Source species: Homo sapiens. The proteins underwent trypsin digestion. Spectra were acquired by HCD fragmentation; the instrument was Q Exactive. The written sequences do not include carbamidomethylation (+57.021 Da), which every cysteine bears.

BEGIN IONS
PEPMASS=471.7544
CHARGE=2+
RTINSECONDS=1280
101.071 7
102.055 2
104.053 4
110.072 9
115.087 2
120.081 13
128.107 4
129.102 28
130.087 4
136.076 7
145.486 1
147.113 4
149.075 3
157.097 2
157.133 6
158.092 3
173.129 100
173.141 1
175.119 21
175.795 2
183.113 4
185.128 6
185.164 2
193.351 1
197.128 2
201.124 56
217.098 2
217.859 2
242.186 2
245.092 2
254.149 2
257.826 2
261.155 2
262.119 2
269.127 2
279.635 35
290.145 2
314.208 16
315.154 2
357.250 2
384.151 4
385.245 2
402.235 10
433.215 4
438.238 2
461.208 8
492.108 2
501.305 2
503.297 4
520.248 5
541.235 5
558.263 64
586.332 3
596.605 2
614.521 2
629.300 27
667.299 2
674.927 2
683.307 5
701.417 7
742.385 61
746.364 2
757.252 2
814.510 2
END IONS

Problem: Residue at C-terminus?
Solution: It is arginine (R).

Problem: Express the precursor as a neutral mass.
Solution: Applying (m/z − 1.00728) × 2 yields 941.494 Da.

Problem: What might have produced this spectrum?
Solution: TVLAPGNDR - confident

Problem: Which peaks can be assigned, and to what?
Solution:
y1: 175.12
y2: 290.15
y4: 461.21
y5: 558.26
y5^2: 279.64
y6: 629.30
y6^2: 315.15
y7: 742.39
b2: 201.12
b3: 314.21
b4: 385.25
y1-NH3: 158.09
y5-NH3: 541.24
b2-H2O: 183.11
a2: 173.13
a4: 357.25
internal LA-CO: 157.13
internal LA: 185.13
internal PGND: 384.15

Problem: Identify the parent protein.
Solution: MAP/microtubule affinity-regulating kinase 4 (MARK4, Q96L34), residues 5 to 13.